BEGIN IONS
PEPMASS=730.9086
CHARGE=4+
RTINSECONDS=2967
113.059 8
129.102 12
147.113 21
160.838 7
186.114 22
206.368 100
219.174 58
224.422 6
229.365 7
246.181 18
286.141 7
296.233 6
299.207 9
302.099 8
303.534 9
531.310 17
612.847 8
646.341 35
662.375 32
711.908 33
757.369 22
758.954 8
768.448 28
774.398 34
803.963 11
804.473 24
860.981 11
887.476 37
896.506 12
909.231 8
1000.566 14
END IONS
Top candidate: GKLIGYDIHLNVVLANAELLQDGEVVK
Probability: 99%
Formula: C132H218N34O40
Calculated mass: 2919.6070 Da
Intensity explained: 59%
Bonds covered: 15 of 26
From protein: Putative snRNP Sm-like protein (PF1542, Q8U0P4)
Position in protein: 29-55
Species: Pyrococcus furiosus
Fragment matches: y1-H2O at 129.102; y1 at 147.113; y2 at 246.181; int. GEV at 286.141; b3 at 299.207; int. DGE at 302.099; y5 at 531.310; b11++ at 612.847; y6 at 646.341; b12++ at 662.375; b13++ at 711.908; y7-NH3 at 757.369; b14++ at 768.448; y7 at 774.398; b15++ at 803.963; b16++ at 860.981; y8 at 887.476; b17++ at 896.506; y9 at 1000.566

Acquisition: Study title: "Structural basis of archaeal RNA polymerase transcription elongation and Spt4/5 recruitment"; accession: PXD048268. Taxon: Pyrococcus furiosus. Sample details: strain: HisOnly; material: His-tag affinity eluate from cell lysate; genotype: plasmid expressing 6xHis-tag only; treatment: pulldown bait: His-tag only (control); time: 12 hours growth; medium: half-strength SME with yeast extract, peptone, pyruvate; setting: 95 °C, anaerobic. Enzyme: trypsin. The measurements were made on Q Exactive HF.